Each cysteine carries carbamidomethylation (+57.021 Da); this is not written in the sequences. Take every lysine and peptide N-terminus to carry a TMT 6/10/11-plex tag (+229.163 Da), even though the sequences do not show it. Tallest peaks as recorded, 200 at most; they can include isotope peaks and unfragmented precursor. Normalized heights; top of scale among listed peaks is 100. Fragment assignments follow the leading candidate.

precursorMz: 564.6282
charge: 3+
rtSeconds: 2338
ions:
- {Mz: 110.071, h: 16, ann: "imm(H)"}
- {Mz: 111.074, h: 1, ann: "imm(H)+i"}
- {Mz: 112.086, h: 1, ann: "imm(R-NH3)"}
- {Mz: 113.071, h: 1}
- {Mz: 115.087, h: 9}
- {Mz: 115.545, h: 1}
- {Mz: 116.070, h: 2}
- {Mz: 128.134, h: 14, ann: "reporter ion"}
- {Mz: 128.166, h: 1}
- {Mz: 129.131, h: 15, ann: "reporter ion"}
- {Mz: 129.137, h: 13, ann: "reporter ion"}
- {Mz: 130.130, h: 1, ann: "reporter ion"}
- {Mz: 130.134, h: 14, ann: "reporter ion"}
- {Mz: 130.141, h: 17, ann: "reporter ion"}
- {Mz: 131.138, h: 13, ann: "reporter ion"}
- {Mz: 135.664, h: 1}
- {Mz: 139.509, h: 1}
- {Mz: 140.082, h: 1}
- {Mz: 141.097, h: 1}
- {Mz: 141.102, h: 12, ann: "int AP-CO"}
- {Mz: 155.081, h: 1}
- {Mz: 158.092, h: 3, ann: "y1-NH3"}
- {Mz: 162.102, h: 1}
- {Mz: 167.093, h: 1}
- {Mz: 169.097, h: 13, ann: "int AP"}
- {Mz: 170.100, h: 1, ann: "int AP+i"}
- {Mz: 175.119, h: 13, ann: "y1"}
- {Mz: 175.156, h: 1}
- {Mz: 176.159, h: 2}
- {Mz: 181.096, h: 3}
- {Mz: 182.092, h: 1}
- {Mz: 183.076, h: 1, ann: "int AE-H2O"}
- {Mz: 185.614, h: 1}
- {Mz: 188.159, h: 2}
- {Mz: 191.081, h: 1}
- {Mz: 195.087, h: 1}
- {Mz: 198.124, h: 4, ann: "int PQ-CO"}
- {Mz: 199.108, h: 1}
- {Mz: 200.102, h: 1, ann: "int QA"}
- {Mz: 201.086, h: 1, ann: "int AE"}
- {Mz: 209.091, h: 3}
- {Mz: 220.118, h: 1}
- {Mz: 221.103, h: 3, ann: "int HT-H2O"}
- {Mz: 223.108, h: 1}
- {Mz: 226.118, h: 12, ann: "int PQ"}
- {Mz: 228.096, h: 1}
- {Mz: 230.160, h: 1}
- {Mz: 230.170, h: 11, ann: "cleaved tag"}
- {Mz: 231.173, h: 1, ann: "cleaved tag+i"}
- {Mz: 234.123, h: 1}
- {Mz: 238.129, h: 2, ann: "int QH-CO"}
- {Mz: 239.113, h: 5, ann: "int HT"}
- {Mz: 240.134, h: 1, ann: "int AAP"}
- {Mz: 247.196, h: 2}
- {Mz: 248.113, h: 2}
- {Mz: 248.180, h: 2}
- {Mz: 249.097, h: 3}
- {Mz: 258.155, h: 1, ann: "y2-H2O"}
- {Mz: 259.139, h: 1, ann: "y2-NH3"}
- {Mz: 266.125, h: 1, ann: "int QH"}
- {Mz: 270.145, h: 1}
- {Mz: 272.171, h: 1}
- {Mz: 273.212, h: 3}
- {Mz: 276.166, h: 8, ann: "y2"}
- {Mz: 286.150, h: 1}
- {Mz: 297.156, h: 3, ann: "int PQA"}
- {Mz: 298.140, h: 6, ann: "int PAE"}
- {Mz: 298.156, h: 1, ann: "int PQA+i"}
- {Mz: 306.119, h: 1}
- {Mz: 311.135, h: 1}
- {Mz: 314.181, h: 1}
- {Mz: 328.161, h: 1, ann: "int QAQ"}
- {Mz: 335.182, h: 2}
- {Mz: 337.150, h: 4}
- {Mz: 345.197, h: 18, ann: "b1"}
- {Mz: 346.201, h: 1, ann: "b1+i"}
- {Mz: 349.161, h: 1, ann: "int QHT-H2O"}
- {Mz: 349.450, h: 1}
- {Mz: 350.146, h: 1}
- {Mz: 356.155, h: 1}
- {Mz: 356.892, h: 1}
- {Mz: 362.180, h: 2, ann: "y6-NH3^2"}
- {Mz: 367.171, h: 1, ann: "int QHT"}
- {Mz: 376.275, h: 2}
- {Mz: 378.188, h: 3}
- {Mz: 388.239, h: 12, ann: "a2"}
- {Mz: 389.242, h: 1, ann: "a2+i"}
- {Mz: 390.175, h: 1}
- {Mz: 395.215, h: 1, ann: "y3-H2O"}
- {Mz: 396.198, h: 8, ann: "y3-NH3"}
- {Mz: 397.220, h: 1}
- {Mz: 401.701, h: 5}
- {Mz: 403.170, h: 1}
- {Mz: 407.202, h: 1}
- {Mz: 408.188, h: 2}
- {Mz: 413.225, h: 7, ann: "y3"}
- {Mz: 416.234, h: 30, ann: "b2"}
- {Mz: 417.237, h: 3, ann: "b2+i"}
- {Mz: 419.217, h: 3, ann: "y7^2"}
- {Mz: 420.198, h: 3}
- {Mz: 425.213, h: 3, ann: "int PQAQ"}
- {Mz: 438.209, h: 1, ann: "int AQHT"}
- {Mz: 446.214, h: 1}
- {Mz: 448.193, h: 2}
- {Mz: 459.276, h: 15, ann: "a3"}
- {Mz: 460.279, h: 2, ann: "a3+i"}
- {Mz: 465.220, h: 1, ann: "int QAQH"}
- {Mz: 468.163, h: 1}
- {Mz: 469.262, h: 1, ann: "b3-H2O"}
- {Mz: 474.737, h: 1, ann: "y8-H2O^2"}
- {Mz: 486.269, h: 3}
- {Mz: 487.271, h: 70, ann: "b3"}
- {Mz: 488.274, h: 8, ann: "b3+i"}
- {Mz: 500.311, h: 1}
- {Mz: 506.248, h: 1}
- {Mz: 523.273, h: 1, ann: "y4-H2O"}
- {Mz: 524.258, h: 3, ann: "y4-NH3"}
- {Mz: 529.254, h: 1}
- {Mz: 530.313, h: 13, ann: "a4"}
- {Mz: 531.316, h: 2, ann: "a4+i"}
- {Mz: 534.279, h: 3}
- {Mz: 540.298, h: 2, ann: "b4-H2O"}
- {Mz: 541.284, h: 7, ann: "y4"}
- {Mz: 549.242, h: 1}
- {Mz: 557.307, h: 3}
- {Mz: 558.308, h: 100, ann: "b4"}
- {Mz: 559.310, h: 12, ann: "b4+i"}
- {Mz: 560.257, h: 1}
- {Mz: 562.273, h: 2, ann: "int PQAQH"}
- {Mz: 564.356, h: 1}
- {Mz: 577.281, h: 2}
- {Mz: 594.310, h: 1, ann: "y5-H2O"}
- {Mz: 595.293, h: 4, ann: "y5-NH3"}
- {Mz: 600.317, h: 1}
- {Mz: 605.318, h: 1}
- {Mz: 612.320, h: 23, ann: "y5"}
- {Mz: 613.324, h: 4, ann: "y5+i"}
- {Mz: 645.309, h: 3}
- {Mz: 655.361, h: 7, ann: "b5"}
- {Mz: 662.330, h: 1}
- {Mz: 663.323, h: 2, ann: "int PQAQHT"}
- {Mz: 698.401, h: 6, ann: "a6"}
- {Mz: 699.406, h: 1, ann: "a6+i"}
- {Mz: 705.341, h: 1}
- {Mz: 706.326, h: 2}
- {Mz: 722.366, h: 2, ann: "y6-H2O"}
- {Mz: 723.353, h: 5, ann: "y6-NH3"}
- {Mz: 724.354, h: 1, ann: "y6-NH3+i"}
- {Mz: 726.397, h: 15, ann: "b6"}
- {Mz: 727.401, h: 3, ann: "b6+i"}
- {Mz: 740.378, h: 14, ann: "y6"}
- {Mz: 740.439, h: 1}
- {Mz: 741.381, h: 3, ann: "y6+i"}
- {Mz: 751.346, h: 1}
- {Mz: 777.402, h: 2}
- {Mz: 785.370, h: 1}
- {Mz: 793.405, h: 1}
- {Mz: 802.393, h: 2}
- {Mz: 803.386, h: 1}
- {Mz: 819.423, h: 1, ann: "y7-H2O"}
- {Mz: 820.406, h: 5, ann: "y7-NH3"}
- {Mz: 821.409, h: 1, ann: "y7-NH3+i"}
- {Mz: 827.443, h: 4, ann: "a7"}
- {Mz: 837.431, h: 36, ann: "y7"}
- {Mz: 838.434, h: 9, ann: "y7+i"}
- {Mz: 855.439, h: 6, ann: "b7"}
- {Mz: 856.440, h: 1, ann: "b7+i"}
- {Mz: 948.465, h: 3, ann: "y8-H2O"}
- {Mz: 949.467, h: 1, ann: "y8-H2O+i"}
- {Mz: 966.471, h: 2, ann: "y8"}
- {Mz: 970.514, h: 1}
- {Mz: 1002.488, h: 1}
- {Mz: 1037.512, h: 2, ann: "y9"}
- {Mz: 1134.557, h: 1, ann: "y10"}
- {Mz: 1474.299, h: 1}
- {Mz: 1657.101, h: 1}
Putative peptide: DAAAPAEPQAQHTR
Confidence: 99%
Mods: only the fixed ones
Elemental formula: C68[13C]4H115N22[15N]O24
Theoretical neutral mass: 1690.8590 Da
Precursor mass error: +2.2 ppm
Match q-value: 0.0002
Source protein: Wolframin (WFS1, O76024)
Protein positions: 56-69
Species: Homo sapiens
Observed mass: 1690.863 Da
Order not shown by the fragments: none

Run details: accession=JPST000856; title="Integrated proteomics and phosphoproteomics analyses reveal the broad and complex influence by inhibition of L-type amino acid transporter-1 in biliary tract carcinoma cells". Sampled organism(s): Homo sapiens. Experimental condition: strain: KKU-213; material: biliary tract cancer cells; extract: whole proteome. The protein sample was treated with trypsin for digestion. Data were collected on Q Exactive.